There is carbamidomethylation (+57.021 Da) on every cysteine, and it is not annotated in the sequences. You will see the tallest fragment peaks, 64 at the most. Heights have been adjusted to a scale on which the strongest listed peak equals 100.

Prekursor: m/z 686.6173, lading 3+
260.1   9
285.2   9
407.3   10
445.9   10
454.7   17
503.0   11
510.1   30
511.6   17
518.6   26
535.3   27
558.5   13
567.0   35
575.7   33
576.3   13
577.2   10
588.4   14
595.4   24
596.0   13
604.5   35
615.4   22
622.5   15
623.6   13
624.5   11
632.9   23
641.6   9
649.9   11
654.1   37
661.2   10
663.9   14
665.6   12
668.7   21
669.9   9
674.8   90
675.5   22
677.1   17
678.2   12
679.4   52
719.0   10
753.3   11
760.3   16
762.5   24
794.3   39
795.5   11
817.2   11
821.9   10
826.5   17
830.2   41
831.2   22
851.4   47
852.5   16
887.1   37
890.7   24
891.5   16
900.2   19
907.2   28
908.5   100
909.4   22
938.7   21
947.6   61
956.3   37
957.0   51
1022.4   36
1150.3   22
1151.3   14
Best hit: KDGN[+0.9840]GDGDFDQGGDGSQM[+15.9949]IK
How sure: 0.90
Other candidates: none
Modified residues: deamidation on N4 and oxidation on M18
Chemical formula: C81H124N24O37S
Calculated monoisotopic mass: 2056.8280 Da
Share of listed intensity explained: 49%
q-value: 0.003
Species: Acetobacterium wieringae
Order taken from the database: K1-N4, G5-D6, G7-D8, F9-D10
Interpreted peaks: 908.5 (y9) | 947.6 (b19-18^2) | 679.4 (y6) | 851.4 (y8) | 794.3 (y7) | 956.3 (b19^2) | 1022.4 (b10) | 567.0 (b11-18^2) | 604.5 (b12^2) | 575.7 (b11^2) | 535.3 (y4) | 762.5 (b16^2) | 595.4 (b12-18^2) | 632.9 (b13^2) | 909.4 (y9 13C) | 900.2 (b18^2) | 826.5 (b17^2) | 760.3 (b8) | 852.5 (y8 13C) | 588.4 (b6) | 649.9 (y12^2) | 753.3 (b16-18^2) | 719.0 (b15^2) | 407.3 (y3) | 821.9 (y16^2) | 260.1 (y2)

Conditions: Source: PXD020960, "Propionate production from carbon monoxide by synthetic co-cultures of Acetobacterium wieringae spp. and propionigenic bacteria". The study's record names Acetobacterium wieringae and Anaerotignum neopropionicum DSM 3847. Experimental condition: strain: Acetobacterium wieringae strain JM + Anaerotignum neopropionicum DSM 3847; material: cell pellet; treatment: carbon monoxide with 20 mM acetate; medium: basal medium with 1 mM formate, 0.1 g/L yeast extract, 20 mM acetate, CO/N2/CO2 (50:30:20) headspace; time: day 15; extract: SDS lysate, in-gel trypsin digest; fraction: gel slice 1. The sample was digested using trypsin. Instrument and fragmentation method: LTQ Orbitrap, CID. Fragment masses are of low resolution, good to about 0.5 m/z.